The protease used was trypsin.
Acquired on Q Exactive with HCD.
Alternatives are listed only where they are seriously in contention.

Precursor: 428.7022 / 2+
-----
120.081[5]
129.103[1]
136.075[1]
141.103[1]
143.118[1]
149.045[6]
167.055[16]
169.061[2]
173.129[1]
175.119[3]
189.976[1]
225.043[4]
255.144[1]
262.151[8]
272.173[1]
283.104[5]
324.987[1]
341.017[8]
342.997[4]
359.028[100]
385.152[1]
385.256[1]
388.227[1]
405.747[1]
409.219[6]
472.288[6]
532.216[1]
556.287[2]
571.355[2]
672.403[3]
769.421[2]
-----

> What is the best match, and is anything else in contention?
EGNFFSR (0.99)

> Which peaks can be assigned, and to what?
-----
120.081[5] imm(F)
129.103[1] none
136.075[1] none
141.103[1] none
143.118[1] none
149.045[6] none
167.055[16] none
169.061[2] b2-H2O
173.129[1] none
175.119[3] y1
189.976[1] none
225.043[4] none
255.144[1] none
262.151[8] y2
272.173[1] none
283.104[5] b3-H2O
324.987[1] none
341.017[8] none
342.997[4] none
359.028[100] none
385.152[1] none
385.256[1] none
388.227[1] none
405.747[1] none
409.219[6] y3
472.288[6] none
532.216[1] none
556.287[2] y4
571.355[2] none
672.403[3] none
769.421[2] none
-----

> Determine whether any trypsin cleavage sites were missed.
Zero.